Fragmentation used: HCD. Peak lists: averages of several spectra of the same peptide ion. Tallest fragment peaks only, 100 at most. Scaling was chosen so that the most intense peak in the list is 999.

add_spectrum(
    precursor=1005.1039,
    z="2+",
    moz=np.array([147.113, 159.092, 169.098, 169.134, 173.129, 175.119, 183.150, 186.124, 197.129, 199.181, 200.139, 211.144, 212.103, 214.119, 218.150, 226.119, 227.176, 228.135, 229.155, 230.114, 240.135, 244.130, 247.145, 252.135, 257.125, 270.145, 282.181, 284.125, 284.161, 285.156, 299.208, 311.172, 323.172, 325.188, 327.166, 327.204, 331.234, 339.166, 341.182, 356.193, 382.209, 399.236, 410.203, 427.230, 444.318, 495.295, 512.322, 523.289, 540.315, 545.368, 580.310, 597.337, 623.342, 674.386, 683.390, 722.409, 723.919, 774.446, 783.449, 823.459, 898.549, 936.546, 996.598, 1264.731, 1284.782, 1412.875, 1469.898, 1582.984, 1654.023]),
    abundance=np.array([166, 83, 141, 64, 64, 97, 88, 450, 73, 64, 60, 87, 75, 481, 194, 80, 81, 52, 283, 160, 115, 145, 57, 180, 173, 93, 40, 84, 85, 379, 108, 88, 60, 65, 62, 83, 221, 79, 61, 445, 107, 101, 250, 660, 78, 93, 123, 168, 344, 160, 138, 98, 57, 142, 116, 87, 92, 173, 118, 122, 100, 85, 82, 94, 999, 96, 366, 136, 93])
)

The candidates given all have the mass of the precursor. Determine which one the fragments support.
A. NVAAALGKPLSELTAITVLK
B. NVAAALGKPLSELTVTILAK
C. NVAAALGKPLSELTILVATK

NVAAALGKPLSELTVTILAK, option B. Matched b and y ions by option: 15 for A, 20 for B and 15 for C.

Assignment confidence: 99%
Ion assignments: {"147.113": "y(1)", "183.150": "internal PL-CO", "186.124": "a(2)", "199.181": "internal IL-CO", "200.139": "y(2)-H2O", "211.144": "internal PL", "214.119": "b(2)", "218.150": "y(2)", "227.176": "internal IL", "285.156": "b(3)", "299.208": "internal LGK", "327.204": "internal AAAL", "331.234": "y(3)", "339.166": "b(4)-NH3", "356.193": "b(4)", "399.236": "a(5)", "410.203": "b(5)-NH3", "427.230": "b(5)", "444.318": "y(4)", "512.322": "a(6)", "523.289": "b(6)-NH3", "540.315": "b(6)", "545.368": "y(5)", "580.310": "b(7)-NH3", "597.337": "b(7)", "674.386": "b(14)-H2O++", "683.390": "b(14)++", "723.919": "b(15)-H2O++", "774.446": "b(16)-H2O++", "783.449": "b(16)++", "898.549": "y(18)++", "996.598": "precursor-NH3++", "1264.731": "b(13)", "1284.782": "y(12)", "1412.875": "y(13)", "1469.898": "y(14)", "1582.984": "y(15)", "1654.023": "y(16)"}